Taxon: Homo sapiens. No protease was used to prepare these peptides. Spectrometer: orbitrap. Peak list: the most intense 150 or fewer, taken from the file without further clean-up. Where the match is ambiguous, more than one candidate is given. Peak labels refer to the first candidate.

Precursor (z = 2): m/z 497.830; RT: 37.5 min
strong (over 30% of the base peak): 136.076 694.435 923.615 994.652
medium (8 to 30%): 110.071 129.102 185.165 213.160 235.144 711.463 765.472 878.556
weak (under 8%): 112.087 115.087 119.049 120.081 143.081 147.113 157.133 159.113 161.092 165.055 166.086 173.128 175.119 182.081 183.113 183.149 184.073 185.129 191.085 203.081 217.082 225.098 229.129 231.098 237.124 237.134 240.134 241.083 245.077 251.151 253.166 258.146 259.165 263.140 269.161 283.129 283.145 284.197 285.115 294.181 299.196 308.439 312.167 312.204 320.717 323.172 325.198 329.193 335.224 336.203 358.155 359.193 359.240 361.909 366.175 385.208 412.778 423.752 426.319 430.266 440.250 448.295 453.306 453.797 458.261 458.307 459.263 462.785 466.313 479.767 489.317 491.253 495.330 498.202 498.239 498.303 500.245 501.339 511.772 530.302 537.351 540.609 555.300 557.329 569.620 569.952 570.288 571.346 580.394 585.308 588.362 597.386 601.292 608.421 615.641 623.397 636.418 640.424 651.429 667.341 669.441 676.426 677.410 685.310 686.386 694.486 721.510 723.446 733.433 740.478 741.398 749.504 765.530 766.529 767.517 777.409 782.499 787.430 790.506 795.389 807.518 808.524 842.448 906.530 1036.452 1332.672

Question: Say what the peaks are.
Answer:
359.24  y3 +LRA
458.31  y4 +V
711.46  y6 +PR
782.50  y7 +A
448.30  y8 2+ +L
213.16  b2 +VL
284.20  b3 +A
537.35  b5 +PR
636.42  b6 +V
749.50  b7 +L
453.31  b8 2+ +R
229.13  y2-NH3
597.39  y5-NH3
299.20  y5-NH3 2+
694.44  y6-NH3
765.47  y7-NH3
878.56  y8-NH3
185.17  a2
608.42  a6
721.51  a7
489.32  p-NH3 2+
994.65  p
325.20  internal APR
466.31  internal PRVL
112.09  imm R-NH3

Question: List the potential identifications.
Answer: VLAPRVLRA
How sure: confident
Close rivals: none

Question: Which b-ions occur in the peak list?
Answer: b2, b3, b5, b6, b7 and b8.